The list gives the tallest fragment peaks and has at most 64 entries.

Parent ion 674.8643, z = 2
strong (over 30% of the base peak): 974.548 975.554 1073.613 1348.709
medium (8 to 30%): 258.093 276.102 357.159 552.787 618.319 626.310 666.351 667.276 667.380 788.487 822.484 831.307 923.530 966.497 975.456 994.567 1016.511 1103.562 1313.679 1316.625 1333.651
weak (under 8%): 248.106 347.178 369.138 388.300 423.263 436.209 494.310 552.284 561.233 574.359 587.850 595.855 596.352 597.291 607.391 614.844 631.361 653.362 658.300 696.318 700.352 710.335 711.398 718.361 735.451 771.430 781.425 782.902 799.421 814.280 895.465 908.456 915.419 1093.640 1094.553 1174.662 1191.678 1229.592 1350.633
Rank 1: C[Propionamide]TVGEITDALKK
Conf.: 0.90
Bond coverage: 5 of 11; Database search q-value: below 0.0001; Protein match: Methylmalonyl-CoA mutase, mitochondrial (MMUT, P22033); Protein positions: 560-571; Protein's organism: Homo sapiens
Peak identities:
248.11  a2+
258.09  b2-H2O+
276.10  b2+
347.18  a3+
357.16  b3-H2O+
561.23  b5+
574.36  y5+
666.35  prec-NH3++
788.49  y7+
974.55  y9+
975.55  y9+ M+1
1073.61  y10+
1174.66  y11+
1348.71  prec+

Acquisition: The sample derives from Homo sapiens. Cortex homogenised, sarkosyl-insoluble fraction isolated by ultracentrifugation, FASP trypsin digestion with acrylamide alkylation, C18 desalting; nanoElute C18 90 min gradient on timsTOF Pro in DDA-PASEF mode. Conditions of this sample: material: cerebral cortex; clinical group: chronic traumatic encephalopathy; extract: sarkosyl-insoluble fraction. Proteolysis was carried out with trypsin. Measurements were performed with timsTOF Pro as the instrument.